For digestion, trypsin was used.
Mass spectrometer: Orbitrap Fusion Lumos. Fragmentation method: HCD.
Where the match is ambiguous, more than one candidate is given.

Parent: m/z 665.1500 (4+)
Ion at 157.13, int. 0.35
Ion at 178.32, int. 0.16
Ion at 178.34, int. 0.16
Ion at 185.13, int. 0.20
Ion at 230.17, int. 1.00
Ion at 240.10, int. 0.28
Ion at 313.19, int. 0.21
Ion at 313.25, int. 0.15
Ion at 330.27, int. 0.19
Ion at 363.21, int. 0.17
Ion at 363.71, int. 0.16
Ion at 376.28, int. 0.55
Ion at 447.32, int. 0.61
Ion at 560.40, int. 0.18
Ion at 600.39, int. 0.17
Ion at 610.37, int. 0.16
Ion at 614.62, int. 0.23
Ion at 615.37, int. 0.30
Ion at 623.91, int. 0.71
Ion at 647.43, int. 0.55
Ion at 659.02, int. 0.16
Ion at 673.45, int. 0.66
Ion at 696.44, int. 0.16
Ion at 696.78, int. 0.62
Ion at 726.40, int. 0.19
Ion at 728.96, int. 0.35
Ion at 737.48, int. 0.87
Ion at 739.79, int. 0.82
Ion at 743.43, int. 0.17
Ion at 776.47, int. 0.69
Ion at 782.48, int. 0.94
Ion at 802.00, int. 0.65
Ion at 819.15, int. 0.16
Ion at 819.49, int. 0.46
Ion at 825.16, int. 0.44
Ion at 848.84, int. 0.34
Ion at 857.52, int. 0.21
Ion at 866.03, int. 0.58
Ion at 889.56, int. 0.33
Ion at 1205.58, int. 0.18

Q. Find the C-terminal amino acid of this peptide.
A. Lysine (K).

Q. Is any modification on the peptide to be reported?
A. Yes. Modification entry: a TMT 6/10/11-plex tag on K6, a TMT 6/10/11-plex tag on K11 and a TMT 6/10/11-plex tag on K17.

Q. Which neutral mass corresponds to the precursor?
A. 2656.571 Da [(m/z − 1.00728) × 4].

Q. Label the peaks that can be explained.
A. 157.13 is a2, 185.13 is b2, 230.17 is cleaved tag, 313.19 is b3, 376.28 is y1, 447.32 is y2, 560.40 is y3, 615.37 is int(QEK[TMT6plex]), 623.91 is y7++, 647.43 is y4, 673.45 is y8++, 696.78 is y12+++, 737.48 is y9++, 739.79 is y13+++, 776.47 is y5, 782.48 is y14+++, 802.00 is y10++, 825.16 is y15+++, 848.84 is y16+++, 857.52 is y11-NH3++, 866.03 is y11++, 889.56 is y6

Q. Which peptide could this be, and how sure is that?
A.
1. LAQQEK[TMT6plex]QEQVK[TMT6plex]IESLAK[TMT6plex] (99%)

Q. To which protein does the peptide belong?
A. MICOS complex subunit MIC60 (IMMT, Q16891), residues 206 to 222.